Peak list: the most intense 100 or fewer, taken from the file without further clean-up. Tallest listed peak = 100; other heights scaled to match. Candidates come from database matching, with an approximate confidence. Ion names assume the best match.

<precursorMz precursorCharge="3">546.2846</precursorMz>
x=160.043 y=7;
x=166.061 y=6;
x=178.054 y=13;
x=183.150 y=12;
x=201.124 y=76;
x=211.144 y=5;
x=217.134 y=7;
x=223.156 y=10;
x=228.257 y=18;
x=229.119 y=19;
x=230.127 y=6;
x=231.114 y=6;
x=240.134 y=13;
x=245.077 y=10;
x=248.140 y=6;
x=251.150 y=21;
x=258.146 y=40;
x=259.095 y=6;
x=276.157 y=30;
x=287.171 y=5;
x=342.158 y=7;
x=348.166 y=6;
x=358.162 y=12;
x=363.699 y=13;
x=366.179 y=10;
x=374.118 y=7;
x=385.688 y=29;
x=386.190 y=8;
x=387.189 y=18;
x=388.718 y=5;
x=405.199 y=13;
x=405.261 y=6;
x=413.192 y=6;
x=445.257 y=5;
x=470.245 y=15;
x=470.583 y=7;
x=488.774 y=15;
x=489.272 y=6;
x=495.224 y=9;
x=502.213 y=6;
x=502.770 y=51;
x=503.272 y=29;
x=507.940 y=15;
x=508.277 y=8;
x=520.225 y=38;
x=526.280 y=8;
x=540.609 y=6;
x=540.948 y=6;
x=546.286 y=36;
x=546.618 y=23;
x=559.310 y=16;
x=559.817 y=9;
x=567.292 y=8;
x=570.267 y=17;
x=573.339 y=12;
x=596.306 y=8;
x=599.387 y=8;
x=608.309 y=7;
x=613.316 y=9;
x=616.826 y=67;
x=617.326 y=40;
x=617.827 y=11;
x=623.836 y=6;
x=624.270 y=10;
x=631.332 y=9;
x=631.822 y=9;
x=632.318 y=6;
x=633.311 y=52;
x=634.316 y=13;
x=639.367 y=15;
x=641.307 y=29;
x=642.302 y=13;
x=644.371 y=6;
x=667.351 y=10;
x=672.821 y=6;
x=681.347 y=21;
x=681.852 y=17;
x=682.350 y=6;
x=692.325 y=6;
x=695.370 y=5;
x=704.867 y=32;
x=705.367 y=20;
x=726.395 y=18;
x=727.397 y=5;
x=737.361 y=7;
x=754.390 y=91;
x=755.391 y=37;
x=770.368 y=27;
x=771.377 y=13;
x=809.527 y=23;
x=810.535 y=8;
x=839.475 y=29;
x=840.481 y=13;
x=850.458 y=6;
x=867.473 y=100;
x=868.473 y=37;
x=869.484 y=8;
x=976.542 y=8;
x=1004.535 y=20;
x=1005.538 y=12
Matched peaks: {"276.157": "y(2) +EK", "405.199": "y(3) +E", "520.225": "y(4) +D", "633.311": "y(5) +L", "770.368": "y(6) +H", "385.688": "y(6)^2", "631.332": "y(10)^2", "704.867": "y(11)^2 +F", "470.245": "y(11)^3", "507.940": "y(12)^3 +L", "229.119": "b(2) +DL", "570.267": "b(4) +FH(+57.02)", "641.307": "b(5) +A", "754.390": "b(6) +L", "867.473": "b(7) +I", "1004.535": "b(8) +H", "502.770": "b(8)^2", "559.310": "b(9)^2 +L", "616.826": "b(10)^2 +D", "681.347": "b(11)^2 +E", "258.146": "y(2)-18", "387.189": "y(3)-18", "502.213": "y(4)-18", "201.124": "a(2)", "726.395": "a(6)", "839.475": "a(7)", "976.542": "a(8)", "540.609": "p-17^3", "546.286": "p^3", "223.156": "int IH-28", "245.077": "int DE", "251.150": "int IH", "259.095": "int EE", "342.158": "int FH(+57.02)", "358.162": "int LDE", "366.179": "int HLD", "374.118": "int DEE", "413.192": "int FH(+57.02)A", "495.224": "int HLDE", "526.280": "int LFH(+57.02)A", "386.190": "y(6)^2 M+1", "470.583": "y(11)^3 M+1", "503.272": "b(8)^2 M+1", "508.277": "y(12)^3 M+1", "540.948": "p-17^3 M+1", "546.618": "p^3 M+1", "559.817": "b(9)^2 M+1", "617.326": "b(10)^2 M+1", "617.827": "b(10)^2 M+2", "634.316": "y(5) M+1", "681.852": "b(11)^2 M+1", "682.350": "b(11)^2 M+2", "705.367": "y(11)^2 M+1", "727.397": "a(6) M+1", "755.391": "b(6) M+1", "771.377": "y(6) M+1", "840.481": "a(7) M+1", "868.473": "b(7) M+1", "869.484": "b(7) M+2", "1005.538": "b(8) M+1"}
Peptide: DLFH(+57.02)ALIHLDEEK
Match probability: 90%
Other candidates: none found
Mods: carbamidomethylation on H4
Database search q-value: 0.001
Precursor neutral mass: 1635.832 Da
Residues whose order the peaks leave open: E12-K13

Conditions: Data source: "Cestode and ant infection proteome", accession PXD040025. The sample is from Temnothorax nylanderi. Haemolymph in ammonium bicarbonate, reduced (DTT), alkylated (iodoacetamide), LysC/trypsin digested, C18 StageTip; nanoLC 50 cm C18, 90 min gradient, Orbitrap Exploris 480 Top20 DDA with HCD. Peptides were generated by digestion with trypsin. Fragmentation = HCD.